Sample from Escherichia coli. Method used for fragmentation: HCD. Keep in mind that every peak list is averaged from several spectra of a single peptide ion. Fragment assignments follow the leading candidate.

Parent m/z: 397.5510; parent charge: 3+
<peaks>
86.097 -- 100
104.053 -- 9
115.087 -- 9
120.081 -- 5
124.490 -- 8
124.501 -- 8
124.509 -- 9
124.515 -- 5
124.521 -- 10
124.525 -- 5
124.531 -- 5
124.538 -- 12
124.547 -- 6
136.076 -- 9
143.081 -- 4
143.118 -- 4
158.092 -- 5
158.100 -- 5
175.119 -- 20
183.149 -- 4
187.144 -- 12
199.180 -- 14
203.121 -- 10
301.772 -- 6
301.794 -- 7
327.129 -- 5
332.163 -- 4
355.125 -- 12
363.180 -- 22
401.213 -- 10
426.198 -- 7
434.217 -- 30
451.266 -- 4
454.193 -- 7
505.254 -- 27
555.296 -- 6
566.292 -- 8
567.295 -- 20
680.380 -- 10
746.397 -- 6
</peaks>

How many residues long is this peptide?
A total of 12 residues.

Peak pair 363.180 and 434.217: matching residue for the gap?
Observed difference: 71.037. Matching residue: alanine (A). Residue mass: 71.037.

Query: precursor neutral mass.
It comes to 1189.631 Da, via (m/z − 1.00728) × 3.

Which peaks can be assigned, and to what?
86.097 immonium L/I
104.053 immonium M
115.087 internal-AA-28
143.081 internal-AA
158.092 y(1)-17
175.119 y(1)
203.121 a(2)
332.163 b(3)
363.180 y(3)
434.217 y(4)
505.254 y(5)
555.296 b(6)-18
746.397 y(8)

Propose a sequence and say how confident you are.
#1 MVTIAGIAAGMR - almost certain, 99%